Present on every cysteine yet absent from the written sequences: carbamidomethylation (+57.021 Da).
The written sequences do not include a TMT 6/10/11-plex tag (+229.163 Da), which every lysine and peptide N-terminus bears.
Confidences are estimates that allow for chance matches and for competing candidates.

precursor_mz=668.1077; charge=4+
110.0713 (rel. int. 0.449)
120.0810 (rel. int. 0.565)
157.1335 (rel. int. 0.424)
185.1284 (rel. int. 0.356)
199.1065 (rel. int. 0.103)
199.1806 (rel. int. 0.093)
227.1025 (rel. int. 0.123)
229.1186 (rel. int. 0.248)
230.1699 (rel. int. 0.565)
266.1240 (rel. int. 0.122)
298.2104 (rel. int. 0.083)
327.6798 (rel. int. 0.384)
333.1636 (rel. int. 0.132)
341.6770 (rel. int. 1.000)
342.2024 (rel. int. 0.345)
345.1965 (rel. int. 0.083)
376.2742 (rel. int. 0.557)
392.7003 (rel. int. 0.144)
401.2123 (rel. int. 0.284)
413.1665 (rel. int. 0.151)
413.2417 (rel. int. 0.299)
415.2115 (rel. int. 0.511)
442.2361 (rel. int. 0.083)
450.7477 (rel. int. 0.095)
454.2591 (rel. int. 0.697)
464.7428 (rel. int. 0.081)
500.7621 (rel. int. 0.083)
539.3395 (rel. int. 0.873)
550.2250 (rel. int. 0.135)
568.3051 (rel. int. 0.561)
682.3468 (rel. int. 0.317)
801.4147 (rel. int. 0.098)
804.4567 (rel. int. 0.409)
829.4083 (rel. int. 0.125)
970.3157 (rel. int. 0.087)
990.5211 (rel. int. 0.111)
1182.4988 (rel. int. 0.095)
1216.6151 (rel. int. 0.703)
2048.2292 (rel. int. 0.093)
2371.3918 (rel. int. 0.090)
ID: SHNNFVAILDLPEGEHQYK
ID confidence: confident, 99%
Chemical formula: C115[13C]8H187N29[15N]2O35
Calculated mass: 2668.4015 Da
Precursor error: +0.1 ppm
Explained intensity: 86%
Bond coverage: 10 of 18
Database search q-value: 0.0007
Observed mass: 2668.402 Da
Order taken from the database: S1-H2, A7-L11, P12-E13, G14-E15, H16-Q17
Identified fragments:
imm. H 110.0713
imm. F 120.0810
internal AI-CO 157.1335
internal AI 185.1284
internal PE-CO 199.1065
internal PE 227.1025
internal LD 229.1186
cleaved tag 230.1699
internal HQ 266.1240
internal AIL 298.2104
b4-NH3++ 333.1636
b4++ 341.6770
internal ILD 342.2024
y1 376.2742
internal PEGE 413.1665
internal AILD 413.2417
b5++ 415.2115
b2 454.2591
b6++ 464.7428
y2 539.3395
internal PEGEH 550.2250
b3 568.3051
b4 682.3468
a5 801.4147
y4 804.4567
b5 829.4083
y6 990.5211
y8 1216.6151

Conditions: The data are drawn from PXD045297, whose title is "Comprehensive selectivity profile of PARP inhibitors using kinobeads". organism=Homo sapiens. The sample: material: lysate mix of HEK293, K-562, HepG2 cells and placenta; method: kinobeads pull-down, TMT labelled. Digest: trypsin.